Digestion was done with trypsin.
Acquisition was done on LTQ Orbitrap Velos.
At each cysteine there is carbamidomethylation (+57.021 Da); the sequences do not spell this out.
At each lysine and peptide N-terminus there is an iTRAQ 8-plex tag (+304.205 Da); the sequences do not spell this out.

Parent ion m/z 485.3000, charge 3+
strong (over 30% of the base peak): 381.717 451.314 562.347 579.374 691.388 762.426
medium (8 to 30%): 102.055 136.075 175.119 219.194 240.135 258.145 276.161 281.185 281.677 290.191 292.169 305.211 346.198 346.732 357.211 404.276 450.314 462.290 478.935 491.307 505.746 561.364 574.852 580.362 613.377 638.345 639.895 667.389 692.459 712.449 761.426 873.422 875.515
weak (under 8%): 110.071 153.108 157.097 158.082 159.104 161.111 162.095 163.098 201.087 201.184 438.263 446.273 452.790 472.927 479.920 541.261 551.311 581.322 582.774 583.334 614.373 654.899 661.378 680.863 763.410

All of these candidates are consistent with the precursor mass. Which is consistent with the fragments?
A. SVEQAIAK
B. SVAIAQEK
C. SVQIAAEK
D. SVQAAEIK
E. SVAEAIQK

E, sequence SVAEAIQK.

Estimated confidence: 0.99
Identified fragments: imm. E (102.055), internal AE (201.087), y2-NH3++ (281.677), y2++ (290.191), tag ion (305.211), y3++ (346.732), y5-NH3++ (438.263), y1 (451.314), b2 (491.307), y2-H2O (561.364), b3 (562.347), y2 (579.374), b4 (691.388), y3 (692.459), b5 (762.426), b6 (875.515)